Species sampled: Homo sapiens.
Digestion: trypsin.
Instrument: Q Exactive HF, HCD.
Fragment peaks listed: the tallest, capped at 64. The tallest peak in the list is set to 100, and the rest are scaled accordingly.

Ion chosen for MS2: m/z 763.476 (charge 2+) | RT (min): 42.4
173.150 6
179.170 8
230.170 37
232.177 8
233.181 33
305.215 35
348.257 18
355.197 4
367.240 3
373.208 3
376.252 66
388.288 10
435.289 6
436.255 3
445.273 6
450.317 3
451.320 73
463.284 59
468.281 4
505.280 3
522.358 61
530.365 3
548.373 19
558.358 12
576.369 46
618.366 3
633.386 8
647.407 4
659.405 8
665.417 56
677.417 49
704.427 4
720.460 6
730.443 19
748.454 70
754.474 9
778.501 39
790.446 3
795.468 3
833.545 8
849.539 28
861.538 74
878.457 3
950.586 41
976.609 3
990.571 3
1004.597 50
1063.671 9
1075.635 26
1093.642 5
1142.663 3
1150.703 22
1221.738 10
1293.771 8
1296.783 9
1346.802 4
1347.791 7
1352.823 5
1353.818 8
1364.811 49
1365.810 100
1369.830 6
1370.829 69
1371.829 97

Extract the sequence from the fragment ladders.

The neutral mass calculated from the precursor m/z 763.476 and charge 2+ is 1524.937 Da.

Here is the y series, read from the C-terminus and starting from water plus a proton (19.018):
y1 451.320: +432.302 = K(+304.21)
y2 522.358: +71.038 = A
y3 665.417: +143.059 = E(+14.02)
y4 778.501: +113.084 = L/I
y5 849.539: +71.038 = A
y6 950.586: +101.047 = T
y7 1063.671: +113.085 = L/I
y8 1150.703: +87.032 = S
What is left from the last y ion to MH+: 375.24 = A with the terminal +304.21

From a start of one proton (1.007), the b ions read from the N-terminal end:
b1 376.252: +375.245 = A with the terminal +304.21
b2 463.284: +87.032 = S
b3 576.369: +113.085 = L/I
b4 677.417: +101.048 = T
b5 748.454: +71.037 = A
b6 861.538: +113.084 = L/I
b7 1004.597: +143.059 = E(+14.02)
b8 1075.635: +71.038 = A
From the final b ion to the full peptide (MH+, water subtracted): 432.30 = K(+304.21)

The peptide assignment is [TMTpro]-ASITALE[Methyl]AK[TMTpro], for which the calculated mass is 1524.937 Da. The ladders do not distinguish L from I.

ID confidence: good, 90%
Assignments: 861.538 = b_6; 451.320 = y_1; 748.454 = b_5; 376.252 = b_1; 522.358 = y_2; 463.284 = b_2; 665.417 = y_3; 1004.597 = b_7; 677.417 = b_4; 576.369 = b_3; 950.586 = y_6; 778.501 = y_4; 305.215 = intact tag; 849.539 = y_5; 1075.635 = b_8; 1150.703 = y_8; 730.443 = b_5-H2O; 548.373 = a_3; 348.257 = a_1; 558.358 = b_3-H2O; 754.474 = parent-H2O^2+; 1063.671 = y_7; 659.405 = b_4-H2O; 833.545 = a_6; 435.289 = a_2; 445.273 = b_2-H2O; 720.460 = a_5; 647.407 = y_3-H2O; 373.208 = int. SITA